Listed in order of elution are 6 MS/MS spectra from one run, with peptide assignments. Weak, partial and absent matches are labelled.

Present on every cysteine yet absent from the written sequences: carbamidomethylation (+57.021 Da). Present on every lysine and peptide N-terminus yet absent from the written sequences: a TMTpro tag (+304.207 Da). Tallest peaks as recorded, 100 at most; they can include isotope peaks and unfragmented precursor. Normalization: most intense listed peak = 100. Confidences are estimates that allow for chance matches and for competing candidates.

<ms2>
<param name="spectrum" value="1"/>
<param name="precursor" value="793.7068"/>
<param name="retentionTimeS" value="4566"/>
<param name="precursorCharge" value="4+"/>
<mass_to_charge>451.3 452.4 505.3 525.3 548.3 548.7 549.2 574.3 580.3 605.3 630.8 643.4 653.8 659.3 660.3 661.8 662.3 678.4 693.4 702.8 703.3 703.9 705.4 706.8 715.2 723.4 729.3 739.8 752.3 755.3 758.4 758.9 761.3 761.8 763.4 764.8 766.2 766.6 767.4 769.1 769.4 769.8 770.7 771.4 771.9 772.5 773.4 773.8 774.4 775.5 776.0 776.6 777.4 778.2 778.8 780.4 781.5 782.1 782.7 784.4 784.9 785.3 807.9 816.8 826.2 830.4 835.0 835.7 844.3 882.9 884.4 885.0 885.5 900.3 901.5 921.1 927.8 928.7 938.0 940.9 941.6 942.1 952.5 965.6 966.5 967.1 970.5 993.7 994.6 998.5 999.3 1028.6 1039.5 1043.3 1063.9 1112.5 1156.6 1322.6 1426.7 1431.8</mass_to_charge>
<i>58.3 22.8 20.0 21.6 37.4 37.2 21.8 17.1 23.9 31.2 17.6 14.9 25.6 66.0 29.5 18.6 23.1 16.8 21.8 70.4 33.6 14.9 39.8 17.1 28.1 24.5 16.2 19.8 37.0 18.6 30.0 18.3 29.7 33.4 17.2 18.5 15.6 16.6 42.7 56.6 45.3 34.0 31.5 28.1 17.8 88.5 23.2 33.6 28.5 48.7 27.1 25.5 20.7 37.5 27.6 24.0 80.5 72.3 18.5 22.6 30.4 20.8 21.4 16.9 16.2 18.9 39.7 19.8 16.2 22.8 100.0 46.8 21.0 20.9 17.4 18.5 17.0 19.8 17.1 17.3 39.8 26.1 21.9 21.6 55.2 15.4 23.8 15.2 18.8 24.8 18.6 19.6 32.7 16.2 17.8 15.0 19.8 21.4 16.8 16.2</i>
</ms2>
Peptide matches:
* QLLLQQQQQQQVSGLKS[Phospho]PK, 0.99
PTMs: phosphorylation on S17
Cleavages seen: 8 of 18
From protein: Forkhead box protein P1 (FOXP1, Q9H334)
Species: Homo sapiens
Neutral mass: 3170.798 Da
Order not shown by the fragments: Q1-L4, S13-S17
Fragment annotation: 451.3: y1, 452.4: y1 13C, 548.3: y2, 659.3: b3 or y6++, 702.8: y7++, 706.8: b9++, 758.4: y14+++, 769.1: precursor-H3PO4++++, 772.5: b4, 773.4: b4 13C, 835.0: b11++, 884.4: b12++, 1028.6: b6

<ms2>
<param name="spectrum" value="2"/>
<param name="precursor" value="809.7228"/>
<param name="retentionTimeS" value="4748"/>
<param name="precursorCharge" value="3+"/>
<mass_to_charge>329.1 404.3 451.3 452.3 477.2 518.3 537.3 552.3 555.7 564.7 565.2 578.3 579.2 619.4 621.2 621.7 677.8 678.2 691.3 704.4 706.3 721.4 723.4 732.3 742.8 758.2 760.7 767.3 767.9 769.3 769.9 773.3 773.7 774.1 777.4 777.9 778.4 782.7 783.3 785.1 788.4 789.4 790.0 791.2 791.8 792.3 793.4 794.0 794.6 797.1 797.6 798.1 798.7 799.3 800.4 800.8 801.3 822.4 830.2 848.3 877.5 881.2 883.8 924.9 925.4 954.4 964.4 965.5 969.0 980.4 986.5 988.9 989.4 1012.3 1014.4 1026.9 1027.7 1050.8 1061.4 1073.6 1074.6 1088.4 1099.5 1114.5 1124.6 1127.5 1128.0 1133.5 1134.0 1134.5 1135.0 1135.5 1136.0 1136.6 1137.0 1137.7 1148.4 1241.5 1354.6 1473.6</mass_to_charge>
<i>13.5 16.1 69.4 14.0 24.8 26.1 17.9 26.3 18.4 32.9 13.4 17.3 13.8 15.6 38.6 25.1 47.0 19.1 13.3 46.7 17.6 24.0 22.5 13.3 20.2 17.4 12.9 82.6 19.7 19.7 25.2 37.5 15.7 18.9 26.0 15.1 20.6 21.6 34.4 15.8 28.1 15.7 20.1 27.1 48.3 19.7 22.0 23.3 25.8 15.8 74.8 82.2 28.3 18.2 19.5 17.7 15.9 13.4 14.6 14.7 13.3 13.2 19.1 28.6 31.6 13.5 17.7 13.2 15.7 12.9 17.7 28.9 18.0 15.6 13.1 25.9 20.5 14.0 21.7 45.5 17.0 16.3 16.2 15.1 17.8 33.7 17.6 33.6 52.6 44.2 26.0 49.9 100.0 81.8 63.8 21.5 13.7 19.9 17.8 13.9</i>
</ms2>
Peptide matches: not identified
Neutral mass: 2426.147 Da

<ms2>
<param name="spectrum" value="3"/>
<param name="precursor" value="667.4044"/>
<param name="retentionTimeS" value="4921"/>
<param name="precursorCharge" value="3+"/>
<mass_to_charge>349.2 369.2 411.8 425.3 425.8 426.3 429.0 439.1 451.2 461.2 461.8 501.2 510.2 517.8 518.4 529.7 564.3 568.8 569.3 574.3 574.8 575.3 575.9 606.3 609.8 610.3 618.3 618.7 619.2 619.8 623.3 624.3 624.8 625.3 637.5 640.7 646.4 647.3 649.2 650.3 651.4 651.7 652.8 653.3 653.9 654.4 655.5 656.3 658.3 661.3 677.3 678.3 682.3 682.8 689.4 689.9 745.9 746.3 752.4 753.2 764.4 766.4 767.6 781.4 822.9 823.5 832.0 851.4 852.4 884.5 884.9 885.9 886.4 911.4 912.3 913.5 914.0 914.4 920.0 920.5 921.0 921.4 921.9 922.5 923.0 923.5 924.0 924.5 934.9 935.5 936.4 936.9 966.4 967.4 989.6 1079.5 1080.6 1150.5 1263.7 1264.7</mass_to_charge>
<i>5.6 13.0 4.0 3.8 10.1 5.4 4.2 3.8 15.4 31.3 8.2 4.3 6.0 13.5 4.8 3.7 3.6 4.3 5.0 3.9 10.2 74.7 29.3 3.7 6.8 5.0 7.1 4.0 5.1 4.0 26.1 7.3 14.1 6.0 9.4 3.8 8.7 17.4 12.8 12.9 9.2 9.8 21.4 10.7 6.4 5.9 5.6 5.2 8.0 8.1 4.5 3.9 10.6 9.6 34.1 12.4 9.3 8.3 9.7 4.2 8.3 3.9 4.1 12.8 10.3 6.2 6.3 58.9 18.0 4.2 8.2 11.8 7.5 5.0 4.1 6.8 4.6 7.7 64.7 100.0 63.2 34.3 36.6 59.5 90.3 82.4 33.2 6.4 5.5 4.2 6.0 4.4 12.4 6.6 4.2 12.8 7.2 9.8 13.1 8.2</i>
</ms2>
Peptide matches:
* KLALDVEIATYR, 0.99
PTMs: only the fixed ones
Cleavages seen: 10 of 11
Neutral mass: 1999.191 Da
Cleavage: one end was not made by the enzyme
Order not shown by the fragments: Y11-R12
Fragment annotation: 369.2: b1++, 425.8: b2++, 439.1: y3, 461.2: b3++, 510.2: y4, 517.8: b4++, 575.3: b5++, 575.9: y10++, 606.3: y5-NH3, 623.3: y5, 624.3: y5 13C, 624.8: b6++, 689.4: b7++, 745.9: b8++, 752.4: y6, 753.2: y6 13C, 781.4: b9++, 822.9: b10-H2O++, 832.0: b10++, 851.4: y7, 852.4: y7 13C, 966.4: y8, 967.4: y8 13C, 1079.5: y9, 1080.6: y9 13C, 1150.5: y10, 1263.7: y11, 1264.7: y11 13C

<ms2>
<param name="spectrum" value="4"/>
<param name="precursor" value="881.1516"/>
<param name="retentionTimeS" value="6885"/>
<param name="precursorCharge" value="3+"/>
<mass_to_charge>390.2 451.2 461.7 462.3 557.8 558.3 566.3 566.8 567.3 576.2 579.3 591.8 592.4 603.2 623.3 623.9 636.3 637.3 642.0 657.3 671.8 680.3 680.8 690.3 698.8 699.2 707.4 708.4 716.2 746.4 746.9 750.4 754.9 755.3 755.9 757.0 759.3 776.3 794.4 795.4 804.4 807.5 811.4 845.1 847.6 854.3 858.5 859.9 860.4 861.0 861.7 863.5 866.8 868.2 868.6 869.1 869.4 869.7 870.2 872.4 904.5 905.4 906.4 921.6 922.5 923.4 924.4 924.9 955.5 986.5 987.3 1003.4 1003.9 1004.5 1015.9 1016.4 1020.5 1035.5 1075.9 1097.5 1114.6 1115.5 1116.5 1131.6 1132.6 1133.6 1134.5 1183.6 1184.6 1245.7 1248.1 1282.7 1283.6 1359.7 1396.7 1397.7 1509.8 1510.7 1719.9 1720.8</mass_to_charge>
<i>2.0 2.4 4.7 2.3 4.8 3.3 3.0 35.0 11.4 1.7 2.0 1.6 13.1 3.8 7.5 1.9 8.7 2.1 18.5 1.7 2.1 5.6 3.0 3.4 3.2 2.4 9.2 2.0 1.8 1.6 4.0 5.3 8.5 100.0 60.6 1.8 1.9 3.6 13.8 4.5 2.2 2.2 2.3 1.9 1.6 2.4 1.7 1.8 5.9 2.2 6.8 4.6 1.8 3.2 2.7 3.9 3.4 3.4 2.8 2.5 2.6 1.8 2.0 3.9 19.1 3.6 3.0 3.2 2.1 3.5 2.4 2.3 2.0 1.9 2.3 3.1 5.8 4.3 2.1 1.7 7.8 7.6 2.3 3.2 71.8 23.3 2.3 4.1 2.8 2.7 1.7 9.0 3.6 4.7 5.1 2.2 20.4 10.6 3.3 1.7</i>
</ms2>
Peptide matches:
* AFLASPEYVNLPIN[Deamidated]GNGKQ, 0.90
* AFLASPEYVNLPINGN[Deamidated]GKQ, 0.05
Localization is not certain.
PTMs: deamidation on N14
Cleavages seen: 12 of 18
From protein: Glutathione S-transferase P (GSTP1, P09211)
Species: Homo sapiens
Neutral mass: 2640.433 Da
Order not shown by the fragments: A1-A4, P6-E7, N16-G17, K18-Q19
Fragment annotation (top candidate): 461.7: y6++, 566.8: y8++, 579.3: y2, 592.4: b8++, 623.3: y9++, 636.3: y3 or b3, 642.0: b9++, 680.3: y10++, 698.8: b10++, 707.4: b4, 708.4: b4 13C, 750.4: y4, 755.3: b11++, 794.4: b5, 795.4: b5 13C, 807.5: y5, 811.4: y12++, 863.5: a6, 904.5: y6-H2O, 905.4: y6-H2O 13C, 922.5: y6, 923.4: y6 13C, 1020.5: b7, 1035.5: y7, 1114.6: y8-H2O, 1132.6: y8, 1183.6: b8, 1184.6: b8 13C, 1245.7: y9, 1282.7: b9, 1283.6: b9 13C, 1359.7: y10, 1396.7: b10, 1397.7: b10 13C, 1509.8: b11, 1510.7: b11 13C, 1719.9: b13, 1720.8: b13 13C

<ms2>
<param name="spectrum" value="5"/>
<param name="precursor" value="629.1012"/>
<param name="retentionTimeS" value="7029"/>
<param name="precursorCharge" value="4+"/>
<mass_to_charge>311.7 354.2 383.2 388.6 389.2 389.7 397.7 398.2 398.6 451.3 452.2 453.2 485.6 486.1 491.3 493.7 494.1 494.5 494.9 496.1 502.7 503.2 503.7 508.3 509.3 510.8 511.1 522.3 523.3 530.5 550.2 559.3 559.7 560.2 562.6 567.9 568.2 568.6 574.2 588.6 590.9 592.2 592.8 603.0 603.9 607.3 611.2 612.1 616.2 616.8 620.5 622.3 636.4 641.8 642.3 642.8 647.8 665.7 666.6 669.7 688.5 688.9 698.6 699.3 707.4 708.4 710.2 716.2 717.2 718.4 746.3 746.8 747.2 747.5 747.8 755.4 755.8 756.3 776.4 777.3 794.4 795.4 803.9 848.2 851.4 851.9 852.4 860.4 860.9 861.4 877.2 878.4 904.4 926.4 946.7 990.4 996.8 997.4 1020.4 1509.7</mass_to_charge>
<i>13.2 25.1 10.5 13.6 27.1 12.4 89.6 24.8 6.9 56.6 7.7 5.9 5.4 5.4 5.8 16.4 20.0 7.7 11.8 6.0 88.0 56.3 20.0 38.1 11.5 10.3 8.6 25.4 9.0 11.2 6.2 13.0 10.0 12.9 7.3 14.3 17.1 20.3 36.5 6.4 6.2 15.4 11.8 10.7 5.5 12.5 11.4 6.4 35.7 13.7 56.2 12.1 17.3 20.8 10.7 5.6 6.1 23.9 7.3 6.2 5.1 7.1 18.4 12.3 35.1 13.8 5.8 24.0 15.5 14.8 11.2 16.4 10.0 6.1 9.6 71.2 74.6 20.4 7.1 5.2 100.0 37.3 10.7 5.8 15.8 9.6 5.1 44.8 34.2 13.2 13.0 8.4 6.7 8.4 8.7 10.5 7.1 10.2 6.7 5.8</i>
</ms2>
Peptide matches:
* AFLASPEYVNLPIN[Deamidated]GNGK, 0.90
PTMs: deamidation on N14
Cleavages seen: 10 of 17
From protein: Glutathione S-transferase P (GSTP1, P09211)
Species: Homo sapiens
Neutral mass: 2512.376 Da
Order not shown by the fragments: A1-L3, S5-E7, N10-L11, I13-G15
Fragment annotation: 311.7: y3++, 397.7: y5++ or b5++, 451.3: y1, 452.2: y1 13C, 491.3: y2-NH3, 502.7: y7++, 508.3: y2, 509.3: y2 13C, 616.2: y9++, 622.3: y3, 636.4: b3, 641.8: b9++, 665.7: y10++, 707.4: b4, 708.4: b4 13C, 755.8: b11++, 794.4: y5 or b5, 803.9: b12++, 860.4: y13++ or b13++, 946.7: b15++, 1020.4: b7, 1509.7: b11

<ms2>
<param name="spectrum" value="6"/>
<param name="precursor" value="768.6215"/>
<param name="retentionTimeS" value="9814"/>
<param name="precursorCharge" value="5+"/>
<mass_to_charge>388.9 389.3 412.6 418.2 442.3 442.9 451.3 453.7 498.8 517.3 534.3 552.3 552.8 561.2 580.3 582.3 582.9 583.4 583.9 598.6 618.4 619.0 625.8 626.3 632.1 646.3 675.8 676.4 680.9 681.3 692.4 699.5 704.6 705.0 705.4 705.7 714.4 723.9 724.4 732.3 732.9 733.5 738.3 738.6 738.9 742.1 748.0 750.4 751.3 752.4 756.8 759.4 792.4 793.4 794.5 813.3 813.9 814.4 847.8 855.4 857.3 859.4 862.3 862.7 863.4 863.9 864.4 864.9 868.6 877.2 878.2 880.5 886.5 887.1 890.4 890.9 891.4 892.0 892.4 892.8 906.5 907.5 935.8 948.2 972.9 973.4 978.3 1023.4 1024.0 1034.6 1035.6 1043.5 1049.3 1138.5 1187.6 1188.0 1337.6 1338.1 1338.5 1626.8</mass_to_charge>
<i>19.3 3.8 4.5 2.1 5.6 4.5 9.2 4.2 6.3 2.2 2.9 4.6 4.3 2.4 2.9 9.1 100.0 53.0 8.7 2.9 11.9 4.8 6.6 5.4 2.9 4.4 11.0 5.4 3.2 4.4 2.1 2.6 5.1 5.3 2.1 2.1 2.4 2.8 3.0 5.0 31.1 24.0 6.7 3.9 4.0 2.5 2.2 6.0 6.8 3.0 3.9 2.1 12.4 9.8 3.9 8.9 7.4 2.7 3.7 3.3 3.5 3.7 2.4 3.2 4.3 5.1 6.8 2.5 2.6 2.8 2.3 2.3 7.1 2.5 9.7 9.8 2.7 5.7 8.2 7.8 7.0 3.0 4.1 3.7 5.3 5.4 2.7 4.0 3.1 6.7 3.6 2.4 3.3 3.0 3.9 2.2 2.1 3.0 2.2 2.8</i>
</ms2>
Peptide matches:
* IVEFLQSFDEITAM[Oxidation]TGDGVNDAPALKK selected as M+1, 0.98
PTMs: oxidation on M14
Cleavages seen: 8 of 26
From protein: Sarcoplasmic/endoplasmic reticulum calcium ATPase 2 (ATP2A2, P16615)
Species: Homo sapiens
Neutral mass: 3838.071 Da (M+1 peak)
Order not shown by the fragments: F4-L5, S7-V19, N20-A22, P23-K26
Fragment annotation: 418.2: b1, 451.3: y1, 517.3: b2, 582.9: y5++, 618.4: a3 or y6++, 646.3: b3, 732.9: y8++, 813.3: y18-H2O+++ or b11++, 890.4: b13-H2O++, 906.5: b5, 907.5: b5 13C, 1034.6: b6, 1035.6: b6 13C

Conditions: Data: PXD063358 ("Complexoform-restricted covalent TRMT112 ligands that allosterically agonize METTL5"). The material is from Homo sapiens. Recorded for this sample: strain: Ramos; material: cells; extract: streptavidin enrichment of probe-labelled proteins (protein-directed ABPP); method: TMT multiplex, MS3, Orbitrap; multiplexed conditions: DMSO or competitors FWG-1A, FWG-1B, FWG-2A, FWG-2B (50 µM, 3 h) followed by alkyne probes FWG-3A, FWG-3B, FWG-4A, FWG-4B (10 µM, 1 h); fraction: 09. Enzyme: trypsin. Fragmentation used: CID. Low-resolution MS/MS; allow 0.5 m/z on fragment masses.